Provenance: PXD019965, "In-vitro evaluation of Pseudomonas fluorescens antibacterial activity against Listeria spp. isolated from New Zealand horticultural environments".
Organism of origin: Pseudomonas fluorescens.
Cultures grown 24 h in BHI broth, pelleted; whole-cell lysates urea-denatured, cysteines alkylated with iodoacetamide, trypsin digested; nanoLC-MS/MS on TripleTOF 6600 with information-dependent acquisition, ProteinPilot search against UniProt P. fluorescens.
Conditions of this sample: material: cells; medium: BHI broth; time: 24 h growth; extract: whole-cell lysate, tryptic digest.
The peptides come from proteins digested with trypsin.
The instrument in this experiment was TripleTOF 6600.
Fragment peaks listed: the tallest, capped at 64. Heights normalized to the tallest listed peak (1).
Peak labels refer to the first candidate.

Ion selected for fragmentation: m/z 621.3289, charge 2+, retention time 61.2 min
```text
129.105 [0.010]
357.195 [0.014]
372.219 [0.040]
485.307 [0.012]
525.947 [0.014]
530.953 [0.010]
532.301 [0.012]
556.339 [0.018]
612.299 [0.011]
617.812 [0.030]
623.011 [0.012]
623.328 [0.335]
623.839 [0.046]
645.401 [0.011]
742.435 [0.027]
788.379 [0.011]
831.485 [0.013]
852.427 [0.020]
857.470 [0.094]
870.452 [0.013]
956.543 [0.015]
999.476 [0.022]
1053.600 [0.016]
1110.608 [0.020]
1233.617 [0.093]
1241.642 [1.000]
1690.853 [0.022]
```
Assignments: 372.22 [y4+]; 485.31 [y5+]; 556.34 [y6+]; 742.44 [y8+]; 857.47 [y9+]; 956.54 [y10+]; 1053.60 [y11+]; 1110.61 [y12+]; 870.45 [b9+]; 852.43 [b9-H2O+]
Call: MGPVDSVALPAGK, probability 90%
PTMs: none
Elemental formula: C54H92N14O17S
Calculated mass: 1240.6486 Da
Intensity explained: 14%
Cleavages seen: 8 of 12
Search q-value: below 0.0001
Order not fixed by the main ion series: S6-V7, P10-K13